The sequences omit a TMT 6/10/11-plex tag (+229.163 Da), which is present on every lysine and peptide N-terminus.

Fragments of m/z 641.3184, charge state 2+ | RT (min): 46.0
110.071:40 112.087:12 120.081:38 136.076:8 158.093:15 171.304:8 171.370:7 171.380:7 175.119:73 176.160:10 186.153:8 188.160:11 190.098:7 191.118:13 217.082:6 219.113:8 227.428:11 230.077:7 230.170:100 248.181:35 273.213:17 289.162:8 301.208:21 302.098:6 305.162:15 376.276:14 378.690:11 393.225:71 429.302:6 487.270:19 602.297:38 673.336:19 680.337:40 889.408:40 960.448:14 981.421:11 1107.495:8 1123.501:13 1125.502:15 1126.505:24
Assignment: AGEDATDAFR - confident
Precursor error: +1.8 ppm | From protein: Acyl-CoA 6-desaturase (FADS2, O95864) | Location: 64-73 | Organism: Homo sapiens | Precursor neutral mass: 1280.622 Da | Cleavage: one end was not made by the enzyme | Order taken from the database: G2-E3, T6-D7
Peak annotations:
110.071 40 unknown
112.087 12 imm R-NH3
120.081 38 imm F
136.076 8 unknown
158.093 15 y1-NH3
171.304 8 unknown
171.370 7 unknown
171.380 7 unknown
175.119 73 y1
176.160 10 unknown
186.153 8 unknown
188.160 11 unknown
190.098 7 unknown
191.118 13 int(AF-CO)
217.082 6 int(TD)
219.113 8 int(AF)
227.428 11 unknown
230.077 7 unknown
230.170 100 cleaved tag
248.181 35 unknown
273.213 17 a1
289.162 8 unknown
301.208 21 b1
302.098 6 int(GED)
305.162 15 y2-NH3
376.276 14 unknown
378.690 11 unknown
393.225 71 y3
429.302 6 unknown
487.270 19 b3
602.297 38 b4
673.336 19 b5
680.337 40 y6
889.408 40 b7
960.448 14 b8
981.421 11 y9
1107.495 8 unknown
1123.501 13 unknown
1125.502 15 unknown
1126.505 24 unknown

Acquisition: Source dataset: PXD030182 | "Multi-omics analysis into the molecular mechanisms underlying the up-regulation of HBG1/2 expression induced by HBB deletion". Organism(s): Homo sapiens. The sample: strain: HUDEP2; material: cells; mixed conditions: wild type and HBB knockout. The protein sample was treated with trypsin for digestion. Which instrument and fragmentation? LTQ Orbitrap and HCD.